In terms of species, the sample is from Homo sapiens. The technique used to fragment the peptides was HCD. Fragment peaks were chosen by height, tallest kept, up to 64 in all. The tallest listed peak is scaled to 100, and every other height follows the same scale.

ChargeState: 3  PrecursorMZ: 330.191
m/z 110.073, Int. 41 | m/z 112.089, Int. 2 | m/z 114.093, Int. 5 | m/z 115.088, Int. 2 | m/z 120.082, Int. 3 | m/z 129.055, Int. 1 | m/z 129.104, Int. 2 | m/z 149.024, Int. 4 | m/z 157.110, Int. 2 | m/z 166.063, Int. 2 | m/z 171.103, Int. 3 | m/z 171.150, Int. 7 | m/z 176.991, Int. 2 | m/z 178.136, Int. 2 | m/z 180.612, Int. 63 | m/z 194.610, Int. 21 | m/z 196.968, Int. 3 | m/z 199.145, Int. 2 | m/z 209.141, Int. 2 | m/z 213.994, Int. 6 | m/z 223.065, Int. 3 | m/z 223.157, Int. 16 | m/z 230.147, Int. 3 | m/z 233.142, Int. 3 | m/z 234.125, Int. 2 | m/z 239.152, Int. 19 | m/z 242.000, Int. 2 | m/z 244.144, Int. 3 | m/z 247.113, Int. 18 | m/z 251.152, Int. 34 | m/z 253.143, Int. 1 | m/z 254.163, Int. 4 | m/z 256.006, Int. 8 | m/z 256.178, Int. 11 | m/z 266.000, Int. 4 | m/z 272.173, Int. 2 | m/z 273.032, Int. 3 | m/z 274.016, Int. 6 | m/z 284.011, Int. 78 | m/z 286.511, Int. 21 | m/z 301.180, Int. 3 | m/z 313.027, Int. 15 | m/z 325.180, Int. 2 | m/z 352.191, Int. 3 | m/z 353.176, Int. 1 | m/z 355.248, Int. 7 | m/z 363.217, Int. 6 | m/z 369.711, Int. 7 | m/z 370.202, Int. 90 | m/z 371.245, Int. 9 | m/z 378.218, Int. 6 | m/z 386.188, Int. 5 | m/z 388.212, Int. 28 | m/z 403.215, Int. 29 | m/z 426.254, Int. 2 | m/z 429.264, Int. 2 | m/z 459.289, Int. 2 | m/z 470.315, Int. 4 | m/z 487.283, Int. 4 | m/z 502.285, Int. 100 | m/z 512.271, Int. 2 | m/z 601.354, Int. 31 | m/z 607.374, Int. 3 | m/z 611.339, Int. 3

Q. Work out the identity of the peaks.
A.
y2+ +PM	247.113
y3+ +R	403.215
y4+ +V	502.285
y5+ +V	601.354
y5++	301.180
y6++ +H	369.711
y7++ +L	426.254
b2+ +HL	251.152
b3+ +H	388.212
b3++	194.610
b4+ +V	487.283
b4++	244.144
y3-NH3+	386.188
b2-H2O+	233.142
b3-H2O+	370.202
b6-NH3++	363.217
a2+	223.157
a4+	459.289
int(VV-CO)	171.150
int(VV)	199.145
int(RP)	254.163
int(VR)	256.178
int(VVR)	355.248
Imm-H	110.073
Imm-R-NH3	112.089

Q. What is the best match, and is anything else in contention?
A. HLHVVRPM
Confidence in the match: 0.99
Other possibilities: none close